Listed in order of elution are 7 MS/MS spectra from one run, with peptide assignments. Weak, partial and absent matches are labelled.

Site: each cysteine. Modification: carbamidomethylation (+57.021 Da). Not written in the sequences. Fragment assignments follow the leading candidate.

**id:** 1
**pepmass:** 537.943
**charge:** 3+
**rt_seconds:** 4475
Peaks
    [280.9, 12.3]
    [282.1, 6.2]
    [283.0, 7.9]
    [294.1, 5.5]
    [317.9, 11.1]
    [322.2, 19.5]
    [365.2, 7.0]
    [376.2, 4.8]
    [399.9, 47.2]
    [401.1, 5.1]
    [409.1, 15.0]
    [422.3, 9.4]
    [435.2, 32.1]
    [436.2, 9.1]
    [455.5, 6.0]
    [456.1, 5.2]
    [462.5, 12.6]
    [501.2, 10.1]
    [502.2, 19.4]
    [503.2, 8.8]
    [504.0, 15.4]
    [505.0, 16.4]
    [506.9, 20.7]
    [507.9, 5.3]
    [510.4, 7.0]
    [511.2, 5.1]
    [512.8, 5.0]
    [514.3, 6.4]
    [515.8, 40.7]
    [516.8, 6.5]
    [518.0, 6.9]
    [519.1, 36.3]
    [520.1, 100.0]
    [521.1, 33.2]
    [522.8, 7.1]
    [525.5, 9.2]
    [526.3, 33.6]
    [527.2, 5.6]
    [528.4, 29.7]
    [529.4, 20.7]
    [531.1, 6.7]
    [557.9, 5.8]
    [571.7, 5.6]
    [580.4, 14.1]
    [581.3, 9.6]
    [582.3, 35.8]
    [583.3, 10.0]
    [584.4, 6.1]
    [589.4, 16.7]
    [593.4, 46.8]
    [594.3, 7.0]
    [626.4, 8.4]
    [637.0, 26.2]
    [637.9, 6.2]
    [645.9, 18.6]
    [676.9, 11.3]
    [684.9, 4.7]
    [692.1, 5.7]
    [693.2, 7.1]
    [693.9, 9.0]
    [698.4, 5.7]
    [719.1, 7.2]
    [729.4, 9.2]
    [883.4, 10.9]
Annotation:
| m/z | ion |
|---|---|
| 322.2 | y2+ |
| 435.2 | y3+ |
| 582.3 | y4+ |
| 729.4 | y5+ |
| 422.3 | y6++ |
| 501.2 | y8++ |
| 593.4 | y10++ |
| 698.4 | b7+ |
| 883.4 | b9+ |
| 515.8 | b10++ |
| 589.4 | b11++ |
| 645.9 | b12++ |
| 409.1 | b4-H2O+ |
| 506.9 | b10-H2O++ |
| 580.4 | b11-H2O++ |
| 637.0 | y11++ or b12-H2O++ |
| 436.2 | y3+ isotope |
| 583.3 | y4+ isotope |
Candidate: EPISPSSANFFLFR
Match confidence: confident
Close rivals: n/a
Intensity explained: 37%
Backbone bonds with an ion: 8 of 13
Residues whose order the peaks leave open: E1-S4, P5-S6, F13-R14

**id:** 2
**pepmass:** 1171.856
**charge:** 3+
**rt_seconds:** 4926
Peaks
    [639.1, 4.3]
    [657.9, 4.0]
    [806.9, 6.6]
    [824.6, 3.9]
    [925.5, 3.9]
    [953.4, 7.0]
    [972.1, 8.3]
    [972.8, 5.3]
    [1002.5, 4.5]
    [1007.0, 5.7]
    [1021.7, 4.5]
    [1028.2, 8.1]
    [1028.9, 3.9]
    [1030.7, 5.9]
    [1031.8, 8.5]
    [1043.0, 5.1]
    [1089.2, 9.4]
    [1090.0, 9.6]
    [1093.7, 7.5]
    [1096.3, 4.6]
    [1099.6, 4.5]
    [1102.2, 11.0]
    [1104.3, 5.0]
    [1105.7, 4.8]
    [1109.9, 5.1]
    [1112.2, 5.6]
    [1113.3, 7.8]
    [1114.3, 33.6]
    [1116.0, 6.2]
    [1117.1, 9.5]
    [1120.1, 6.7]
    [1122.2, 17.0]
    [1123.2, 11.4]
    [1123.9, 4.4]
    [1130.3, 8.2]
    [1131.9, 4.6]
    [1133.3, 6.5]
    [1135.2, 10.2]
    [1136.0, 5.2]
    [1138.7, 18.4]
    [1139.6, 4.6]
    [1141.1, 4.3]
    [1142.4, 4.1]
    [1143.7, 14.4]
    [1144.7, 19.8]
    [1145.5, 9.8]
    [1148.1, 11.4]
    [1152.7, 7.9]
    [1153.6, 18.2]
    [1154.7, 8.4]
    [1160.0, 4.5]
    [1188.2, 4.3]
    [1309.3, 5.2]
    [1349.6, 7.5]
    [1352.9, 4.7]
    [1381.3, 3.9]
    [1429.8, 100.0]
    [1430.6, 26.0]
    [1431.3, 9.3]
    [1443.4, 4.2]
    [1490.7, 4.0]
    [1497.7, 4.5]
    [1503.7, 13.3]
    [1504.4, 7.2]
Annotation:
| m/z | ion |
|---|---|
| 972.1 | y16++ |
| 1102.2 | y18++ |
| 1309.3 | y22++ |
| 1352.9 | y23++ |
| 1381.3 | y24++ |
| 1429.8 | y25++ |
| 1503.7 | b26++ or y26++ |
Candidate: FSNCFPGSEAVDFISEDQYLERDEAVEFGR
Match confidence: fairly confident
Close rivals: n/a
Intensity explained: 24%
Backbone bonds with an ion: 6 of 29
Residues whose order the peaks leave open: F1-F5, E9-D12, F13-I14, S15-R30

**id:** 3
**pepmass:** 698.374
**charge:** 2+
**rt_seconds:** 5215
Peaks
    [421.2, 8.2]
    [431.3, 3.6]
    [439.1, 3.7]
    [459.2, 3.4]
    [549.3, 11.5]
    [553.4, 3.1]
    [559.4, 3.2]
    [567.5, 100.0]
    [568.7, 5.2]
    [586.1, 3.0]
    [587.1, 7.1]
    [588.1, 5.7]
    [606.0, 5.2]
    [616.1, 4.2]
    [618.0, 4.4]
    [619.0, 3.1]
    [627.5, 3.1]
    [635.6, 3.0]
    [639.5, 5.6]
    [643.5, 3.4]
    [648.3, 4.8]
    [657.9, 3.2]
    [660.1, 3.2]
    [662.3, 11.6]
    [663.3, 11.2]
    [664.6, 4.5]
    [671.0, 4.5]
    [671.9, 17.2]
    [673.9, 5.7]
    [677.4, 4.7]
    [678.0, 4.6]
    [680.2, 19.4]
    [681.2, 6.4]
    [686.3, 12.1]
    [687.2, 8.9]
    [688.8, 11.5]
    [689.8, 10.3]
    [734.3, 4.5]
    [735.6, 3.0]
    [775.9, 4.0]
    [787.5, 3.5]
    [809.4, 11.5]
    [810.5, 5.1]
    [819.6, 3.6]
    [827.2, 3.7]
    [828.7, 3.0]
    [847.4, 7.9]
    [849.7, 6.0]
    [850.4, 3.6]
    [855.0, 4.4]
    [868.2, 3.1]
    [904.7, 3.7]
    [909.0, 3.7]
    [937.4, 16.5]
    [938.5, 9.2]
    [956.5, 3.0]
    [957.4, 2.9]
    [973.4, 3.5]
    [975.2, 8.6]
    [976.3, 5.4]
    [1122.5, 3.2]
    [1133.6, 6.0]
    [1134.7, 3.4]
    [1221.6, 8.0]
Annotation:
| m/z | ion |
|---|---|
| 421.2 | y3+ |
| 549.3 | y4+ |
| 662.3 | y5+ |
| 809.4 | y6+ |
| 937.4 | y7+ |
| 1133.6 | y9+ |
| 567.5 | y9++ |
| 459.2 | b4+ |
| 734.3 | b6+ |
| 847.4 | b7+ |
| 1122.5 | b9+ |
| 1221.6 | b10+ |
| 810.5 | y6+ isotope |
| 938.5 | y7+ isotope |
| 1134.7 | y9+ isotope |
Candidate: FDPVQFLQFVR
Match confidence: confident
Close rivals: n/a
Intensity explained: 44%
Backbone bonds with an ion: 8 of 10
Residues whose order the peaks leave open: F1-D2, P3-V4

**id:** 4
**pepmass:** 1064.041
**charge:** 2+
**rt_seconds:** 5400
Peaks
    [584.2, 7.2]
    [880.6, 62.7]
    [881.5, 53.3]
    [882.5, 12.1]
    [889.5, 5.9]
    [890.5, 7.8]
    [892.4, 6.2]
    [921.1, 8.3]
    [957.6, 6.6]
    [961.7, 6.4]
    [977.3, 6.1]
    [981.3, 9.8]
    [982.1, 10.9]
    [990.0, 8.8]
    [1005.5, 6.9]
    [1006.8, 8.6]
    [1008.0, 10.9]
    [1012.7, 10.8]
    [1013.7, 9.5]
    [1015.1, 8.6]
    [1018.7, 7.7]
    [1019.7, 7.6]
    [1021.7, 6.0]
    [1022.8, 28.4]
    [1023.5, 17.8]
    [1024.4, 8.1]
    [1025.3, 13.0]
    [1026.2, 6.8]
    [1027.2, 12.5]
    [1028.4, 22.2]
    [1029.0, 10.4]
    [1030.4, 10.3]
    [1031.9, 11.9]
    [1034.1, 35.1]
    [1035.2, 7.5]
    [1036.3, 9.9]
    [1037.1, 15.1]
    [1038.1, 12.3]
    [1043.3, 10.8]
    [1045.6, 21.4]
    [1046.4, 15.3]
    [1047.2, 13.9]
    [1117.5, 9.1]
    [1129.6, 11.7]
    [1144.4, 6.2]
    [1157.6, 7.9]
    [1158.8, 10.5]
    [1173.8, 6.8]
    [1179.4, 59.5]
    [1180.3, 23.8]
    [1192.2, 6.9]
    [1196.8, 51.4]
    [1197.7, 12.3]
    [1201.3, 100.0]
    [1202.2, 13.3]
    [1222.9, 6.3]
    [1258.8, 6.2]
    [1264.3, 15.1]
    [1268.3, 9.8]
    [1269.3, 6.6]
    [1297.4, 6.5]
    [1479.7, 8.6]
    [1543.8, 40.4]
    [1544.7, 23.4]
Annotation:
| m/z | ion |
|---|---|
| 890.5 | y7+ |
| 1018.7 | y8+ |
| 1117.5 | y9+ |
| 1543.8 | y13+ |
| 584.2 | b6+ |
| 1479.7 | b14+ |
| 1005.5 | y18-H2O++ |
| 1544.7 | y13+ isotope |
Candidate: VAVEGQPESIVQEIENMVR
Match confidence: fairly confident
Close rivals: n/a
Intensity explained: 11%
Backbone bonds with an ion: 5 of 18
Residues whose order the peaks leave open: V1-Q6, P7-I10, E13-I14, E15-R19

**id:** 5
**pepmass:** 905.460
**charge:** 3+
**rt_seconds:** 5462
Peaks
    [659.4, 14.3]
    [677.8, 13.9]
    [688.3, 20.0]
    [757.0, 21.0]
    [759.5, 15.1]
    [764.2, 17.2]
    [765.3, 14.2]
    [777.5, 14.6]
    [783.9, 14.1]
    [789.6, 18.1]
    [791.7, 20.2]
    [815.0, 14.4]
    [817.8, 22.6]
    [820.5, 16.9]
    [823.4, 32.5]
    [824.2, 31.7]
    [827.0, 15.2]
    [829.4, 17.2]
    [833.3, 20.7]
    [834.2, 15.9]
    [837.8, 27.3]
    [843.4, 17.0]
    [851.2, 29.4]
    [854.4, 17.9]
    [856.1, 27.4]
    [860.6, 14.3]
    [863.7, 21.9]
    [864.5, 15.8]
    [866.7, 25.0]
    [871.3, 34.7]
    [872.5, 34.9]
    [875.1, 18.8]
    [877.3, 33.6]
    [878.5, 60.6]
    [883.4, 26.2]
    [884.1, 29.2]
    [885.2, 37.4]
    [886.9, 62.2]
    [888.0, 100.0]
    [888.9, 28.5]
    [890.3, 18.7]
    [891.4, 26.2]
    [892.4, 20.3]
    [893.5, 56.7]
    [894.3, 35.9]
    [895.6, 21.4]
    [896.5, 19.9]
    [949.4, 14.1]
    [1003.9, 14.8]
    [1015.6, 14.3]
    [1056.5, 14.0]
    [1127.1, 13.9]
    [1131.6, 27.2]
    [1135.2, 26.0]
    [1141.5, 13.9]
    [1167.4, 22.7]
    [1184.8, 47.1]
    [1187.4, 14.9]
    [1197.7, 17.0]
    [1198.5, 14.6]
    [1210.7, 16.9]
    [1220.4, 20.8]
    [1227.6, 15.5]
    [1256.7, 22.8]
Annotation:
| m/z | ion |
|---|---|
| 688.3 | y6+ |
| 949.4 | y8+ |
| 1197.7 | y10+ |
| 759.5 | b14++ |
| 883.4 | b16++ |
| 1135.2 | b20++ |
| 1184.8 | b21++ |
| 1220.4 | b22++ |
| 1198.5 | y10+ isotope |
Candidate: IHIVGVFTEFSGTEFTNFLEVAEK
Match confidence: fairly confident
Close rivals: n/a
Intensity explained: 13%
Backbone bonds with an ion: 6 of 23
Residues whose order the peaks leave open: I1-E14, F15-T16, N17-F18, L19-E20, E23-K24

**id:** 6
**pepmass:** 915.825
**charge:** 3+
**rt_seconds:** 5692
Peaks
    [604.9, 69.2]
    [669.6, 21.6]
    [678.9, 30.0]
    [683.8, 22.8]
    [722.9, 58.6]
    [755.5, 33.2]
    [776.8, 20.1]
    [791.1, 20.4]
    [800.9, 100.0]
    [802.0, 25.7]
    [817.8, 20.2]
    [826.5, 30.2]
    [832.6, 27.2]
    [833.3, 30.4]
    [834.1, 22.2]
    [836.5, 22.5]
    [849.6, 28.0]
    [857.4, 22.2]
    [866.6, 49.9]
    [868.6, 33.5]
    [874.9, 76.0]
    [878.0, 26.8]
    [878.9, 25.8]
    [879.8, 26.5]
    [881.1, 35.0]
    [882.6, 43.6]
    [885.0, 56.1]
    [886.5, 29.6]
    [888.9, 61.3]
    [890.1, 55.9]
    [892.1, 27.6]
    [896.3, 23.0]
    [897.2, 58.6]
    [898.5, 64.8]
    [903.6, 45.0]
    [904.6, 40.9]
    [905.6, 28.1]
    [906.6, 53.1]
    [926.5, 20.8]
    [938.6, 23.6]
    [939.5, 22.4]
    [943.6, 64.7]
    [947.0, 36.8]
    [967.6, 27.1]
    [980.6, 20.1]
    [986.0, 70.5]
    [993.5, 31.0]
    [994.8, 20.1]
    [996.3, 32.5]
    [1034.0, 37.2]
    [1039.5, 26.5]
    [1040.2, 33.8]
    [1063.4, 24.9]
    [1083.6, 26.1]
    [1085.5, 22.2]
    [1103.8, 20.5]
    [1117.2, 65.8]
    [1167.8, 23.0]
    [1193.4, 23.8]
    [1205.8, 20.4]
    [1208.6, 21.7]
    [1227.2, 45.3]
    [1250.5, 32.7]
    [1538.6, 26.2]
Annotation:
| m/z | ion |
|---|---|
| 755.5 | y7+ |
| 868.6 | y8+ |
| 1208.6 | y11+ |
| 604.9 | y11++ |
| 1117.2 | y20++ |
| 1167.8 | y21++ |
| 817.8 | b15++ |
| 874.9 | b16++ |
| 996.3 | b18++ |
| 980.6 | y9-NH3+ |
| 669.6 | y12-H2O++ |
| 1039.5 | b19++ or b10-H2O+ |
Candidate: LNLATPEGNFFVSFPNELSPIVIAR
Match confidence: tentative
Close rivals: n/a

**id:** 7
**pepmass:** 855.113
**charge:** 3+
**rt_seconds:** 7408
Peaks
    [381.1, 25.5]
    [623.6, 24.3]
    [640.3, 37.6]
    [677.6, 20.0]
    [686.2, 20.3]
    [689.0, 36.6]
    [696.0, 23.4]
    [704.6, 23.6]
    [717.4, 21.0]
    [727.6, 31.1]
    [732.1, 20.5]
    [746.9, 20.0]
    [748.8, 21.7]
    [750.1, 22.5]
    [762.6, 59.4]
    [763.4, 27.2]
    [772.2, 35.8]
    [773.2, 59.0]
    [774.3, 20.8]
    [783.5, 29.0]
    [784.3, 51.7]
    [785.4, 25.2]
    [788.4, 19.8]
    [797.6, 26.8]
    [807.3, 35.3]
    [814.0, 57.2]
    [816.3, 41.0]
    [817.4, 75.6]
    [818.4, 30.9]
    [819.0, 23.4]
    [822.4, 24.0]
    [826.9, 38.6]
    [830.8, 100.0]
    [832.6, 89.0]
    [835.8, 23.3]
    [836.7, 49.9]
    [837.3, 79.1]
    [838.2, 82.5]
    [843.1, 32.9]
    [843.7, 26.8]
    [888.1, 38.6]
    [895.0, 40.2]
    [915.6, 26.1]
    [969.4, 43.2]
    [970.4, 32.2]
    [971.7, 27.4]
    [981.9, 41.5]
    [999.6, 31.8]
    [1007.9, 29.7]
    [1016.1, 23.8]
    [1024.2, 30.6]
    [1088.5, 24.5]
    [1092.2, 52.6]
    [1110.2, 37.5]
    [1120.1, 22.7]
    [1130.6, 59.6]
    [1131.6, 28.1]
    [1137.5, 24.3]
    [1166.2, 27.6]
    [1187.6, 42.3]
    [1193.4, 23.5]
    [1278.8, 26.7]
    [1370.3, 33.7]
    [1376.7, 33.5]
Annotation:
| m/z | ion |
|---|---|
| 381.1 | y3+ |
| 640.3 | y6+ |
| 784.3 | y8+ |
| 969.4 | y10+ |
| 1187.6 | y12+ |
| 717.4 | y14++ |
| 830.8 | y16++ |
| 1130.6 | b11+ |
| 1376.7 | b13+ |
| 689.0 | b13++ |
| 762.6 | b14++ |
| 826.9 | b16++ |
| 1092.2 | b22++ |
| 915.6 | y18-H2O++ |
| 970.4 | y10+ isotope |
| 1131.6 | b11+ isotope |
Candidate: AALAEFISTLIFVFAGQGSGMAFSK
Match confidence: fairly confident
Close rivals: n/a
Intensity explained: 30%
Backbone bonds with an ion: 9 of 24
Residues whose order the peaks leave open: A1-T9, F12-V13, G18-S19, G20-A22, F23-K25

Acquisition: The peptides come from proteins digested with trypsin. Fragmentation used: CID. The fragment scans are low resolution (about ±0.5 m/z).